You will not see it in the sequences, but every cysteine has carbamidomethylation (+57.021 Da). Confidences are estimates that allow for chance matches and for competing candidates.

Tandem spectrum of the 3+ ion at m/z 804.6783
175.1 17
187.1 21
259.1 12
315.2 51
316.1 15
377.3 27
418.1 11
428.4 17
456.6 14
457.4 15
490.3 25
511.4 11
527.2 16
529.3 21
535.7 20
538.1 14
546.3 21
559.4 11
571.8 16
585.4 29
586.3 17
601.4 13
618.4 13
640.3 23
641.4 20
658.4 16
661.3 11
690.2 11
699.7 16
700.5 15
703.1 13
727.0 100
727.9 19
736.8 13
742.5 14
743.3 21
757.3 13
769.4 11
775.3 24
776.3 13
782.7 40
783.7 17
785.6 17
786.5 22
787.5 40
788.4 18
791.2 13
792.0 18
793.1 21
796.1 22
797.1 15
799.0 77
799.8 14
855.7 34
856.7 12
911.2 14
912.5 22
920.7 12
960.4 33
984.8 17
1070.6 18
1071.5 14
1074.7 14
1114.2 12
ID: GEEEEEKEPGEVGTHNDNQER
Match confidence: 99%
Error: +0.9 ppm; Matched intensity: 38%; Protein match: SPARC-like protein 1 (SPARCL1, Q14515); Location: 200-220; Termini: one end was not made by the enzyme
Fragment matches: 727.0 y_13++ | 799.0 precursor-H2O+++ | 855.7 y_15++ | 960.4 b_8+ | 585.4 y_10++ | 775.3 y_6+ | 912.5 y_7+ | 187.1 b_2+ | 529.3 b_9++ or y_4-NH3+ | 546.3 y_4+ | 535.7 y_9++ | 1070.6 y_9+ | 175.1 y_1+ | 984.8 y_17++ | 1071.5 y_9+ isotope | 776.3 y_6+ isotope | 757.3 y_6-H2O+ | 661.3 y_5+

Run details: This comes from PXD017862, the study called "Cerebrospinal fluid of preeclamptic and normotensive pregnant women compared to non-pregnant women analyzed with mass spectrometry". This sample is of Homo sapiens origin. The study asks whether pregnancy-related proteins in cerebrospinal fluid are associated with preeclampsia. CSF collected at spinal anesthesia from preeclamptic women, normotensive pregnant women and non-pregnant women was compared by label-free proteomics. The sample: material: cerebrospinal fluid. Protease for the digest: trypsin. Fragmentation was carried out by HCD, with Orbitrap Fusion Lumos as the instrument. Fragment m/z values are accurate only to about 0.5.